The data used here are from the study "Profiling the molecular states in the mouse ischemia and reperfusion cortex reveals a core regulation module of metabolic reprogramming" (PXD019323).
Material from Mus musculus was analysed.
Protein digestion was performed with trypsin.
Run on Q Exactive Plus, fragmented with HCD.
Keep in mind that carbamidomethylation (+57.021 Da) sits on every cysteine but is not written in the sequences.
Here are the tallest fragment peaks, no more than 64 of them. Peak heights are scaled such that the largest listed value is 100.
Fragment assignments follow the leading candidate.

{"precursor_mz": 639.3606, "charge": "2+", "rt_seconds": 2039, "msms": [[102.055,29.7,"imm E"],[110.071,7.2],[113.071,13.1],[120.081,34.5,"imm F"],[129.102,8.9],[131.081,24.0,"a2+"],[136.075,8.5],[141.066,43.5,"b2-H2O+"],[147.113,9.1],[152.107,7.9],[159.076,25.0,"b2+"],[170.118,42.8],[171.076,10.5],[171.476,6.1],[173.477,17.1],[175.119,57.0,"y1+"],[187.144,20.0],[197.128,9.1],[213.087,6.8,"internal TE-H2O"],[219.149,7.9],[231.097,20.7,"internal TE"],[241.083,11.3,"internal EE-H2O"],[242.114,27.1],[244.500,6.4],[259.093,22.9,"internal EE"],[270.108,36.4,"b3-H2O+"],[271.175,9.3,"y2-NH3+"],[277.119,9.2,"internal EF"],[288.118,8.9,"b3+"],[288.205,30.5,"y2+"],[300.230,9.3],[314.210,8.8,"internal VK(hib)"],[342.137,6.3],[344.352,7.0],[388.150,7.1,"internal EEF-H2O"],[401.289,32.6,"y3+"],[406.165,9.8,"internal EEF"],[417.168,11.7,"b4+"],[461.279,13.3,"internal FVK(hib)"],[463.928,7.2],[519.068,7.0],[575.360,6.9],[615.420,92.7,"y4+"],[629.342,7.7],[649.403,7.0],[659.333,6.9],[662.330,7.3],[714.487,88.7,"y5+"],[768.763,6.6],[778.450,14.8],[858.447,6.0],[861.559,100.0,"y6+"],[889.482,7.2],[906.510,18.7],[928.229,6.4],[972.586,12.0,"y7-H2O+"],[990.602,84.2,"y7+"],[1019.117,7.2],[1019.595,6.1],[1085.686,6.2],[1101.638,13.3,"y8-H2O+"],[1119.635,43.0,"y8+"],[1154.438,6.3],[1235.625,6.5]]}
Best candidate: GTEEFVK(hib)ILR 90%
PTMs: hydroxyisobutyrylation on K7
Molecular formula: C58H96N14O18
Theoretical neutral mass: 1276.7027 Da
Precursor mass error: +3.1 ppm
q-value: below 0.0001
Protein match: Sodium channel regulatory subunit beta-1 (Scn1b, P97952)
Taxon: Mus musculus
Observed mass: 1276.707 Da
Order taken from the database: G1-T2